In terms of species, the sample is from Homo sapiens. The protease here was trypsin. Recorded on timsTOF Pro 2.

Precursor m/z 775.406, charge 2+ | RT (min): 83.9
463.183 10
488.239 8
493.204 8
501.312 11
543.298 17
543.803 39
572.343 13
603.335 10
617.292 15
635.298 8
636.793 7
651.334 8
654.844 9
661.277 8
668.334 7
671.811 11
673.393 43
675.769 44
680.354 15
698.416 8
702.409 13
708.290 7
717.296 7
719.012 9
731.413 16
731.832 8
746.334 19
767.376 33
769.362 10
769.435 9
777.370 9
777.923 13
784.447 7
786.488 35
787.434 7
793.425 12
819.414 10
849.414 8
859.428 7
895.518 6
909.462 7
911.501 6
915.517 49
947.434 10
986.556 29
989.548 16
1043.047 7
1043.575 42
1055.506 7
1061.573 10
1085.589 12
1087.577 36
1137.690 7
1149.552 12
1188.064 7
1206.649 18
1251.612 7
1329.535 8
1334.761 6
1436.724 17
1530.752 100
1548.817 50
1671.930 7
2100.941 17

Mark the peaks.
[(501.312, "y4"), (572.343, "y5"), (673.393, "y6"), (915.517, "y8"), (986.556, "y9"), (1043.575, "y10"), (1436.724, "y13"), (635.298, "b6"), (617.292, "b6-H2O"), (746.334, "b7-H2O")]

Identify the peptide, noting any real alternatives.
LETYGAELTANVLR
Confidence in the match: 99%

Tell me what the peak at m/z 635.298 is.
The peak at m/z 635.298 is b6: the first 6 residues (LETYGA), charge 1+.

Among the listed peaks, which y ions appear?
y4, y5, y6, y8, y9, y10 and y13.

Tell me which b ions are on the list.
b6.

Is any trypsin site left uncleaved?
No missed sites.